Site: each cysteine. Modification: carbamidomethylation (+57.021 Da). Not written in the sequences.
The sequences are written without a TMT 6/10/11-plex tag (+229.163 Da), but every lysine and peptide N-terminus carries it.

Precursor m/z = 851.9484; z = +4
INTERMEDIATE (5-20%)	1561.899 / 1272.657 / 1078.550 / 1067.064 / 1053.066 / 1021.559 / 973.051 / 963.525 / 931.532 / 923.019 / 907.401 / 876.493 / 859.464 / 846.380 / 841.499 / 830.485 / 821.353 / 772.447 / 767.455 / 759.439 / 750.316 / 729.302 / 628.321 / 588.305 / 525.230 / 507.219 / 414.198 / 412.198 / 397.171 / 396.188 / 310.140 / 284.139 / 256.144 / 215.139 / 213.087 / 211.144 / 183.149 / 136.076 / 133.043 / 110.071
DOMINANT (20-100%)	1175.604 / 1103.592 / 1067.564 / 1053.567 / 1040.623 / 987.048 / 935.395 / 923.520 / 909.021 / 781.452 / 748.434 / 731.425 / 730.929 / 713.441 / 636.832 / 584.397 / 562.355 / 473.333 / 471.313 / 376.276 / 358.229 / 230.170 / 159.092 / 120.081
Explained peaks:
- y1, 376.276
- y2, 562.355
- y3, 748.434
- y4, 876.493
- y5, 963.525
- y6, 1078.550
- y7, 1175.604
- y7++, 588.305
- y8, 1272.657
- y8++, 636.832
- b1, 358.229
- b2, 471.313
- b3, 584.397
- b4, 713.441
- b5, 841.499
- b7, 1103.592
- b8++, 730.929
- b9, 1561.899
- b9++, 781.452
- b11++, 923.019
- b12++, 987.048
- b13++, 1067.064
- y4-NH3, 859.464
- y8-NH3++, 628.321
- b9-H2O++, 772.447
- int(PD), 213.087
- int(PW-CO), 256.144
- int(PW), 284.139
- int(PPD), 310.140
- int(PPDS), 397.171
- int(PWQ), 412.198
- int(PPDSQ), 525.230
- immonium F, 120.081
- immonium C(cam), 133.043
- immonium W, 159.092
- intact tag, 230.170
- b8++ 13C, 731.425
- b11++ 13C, 923.520
- b13++ 13C, 1067.564
Likeliest peptide: QLLEQFDKTPWQCPPDSQWWK
P(correct): 0.99
Modifications: only the fixed ones
Chemical formula: C150[13C]12H237N34[15N]3O41S
Matched intensity: 72%
Bond coverage: 18 of 20
Protein match: 2-hydroxyacyl-CoA lyase 1 (Hacl1, Q9QXE0)
Order not shown by the fragments: F6-D7, P10-W11
Likely interfering peptide: CCAEANPPACYGTVLAEFQPLVEEPK/4 at m/z 852.92, with b4 750.316, b5 821.353, y5 830.485, b6 935.395, y7 1040.623

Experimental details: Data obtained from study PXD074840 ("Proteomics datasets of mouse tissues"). organism=Mus musculus. Sample details: strain: C57BL/6N; sex: male and female mixed in TMT set. Proteins were proteolysed with trypsin. Spectra were recorded on Orbitrap Exploris 240 using HCD fragmentation.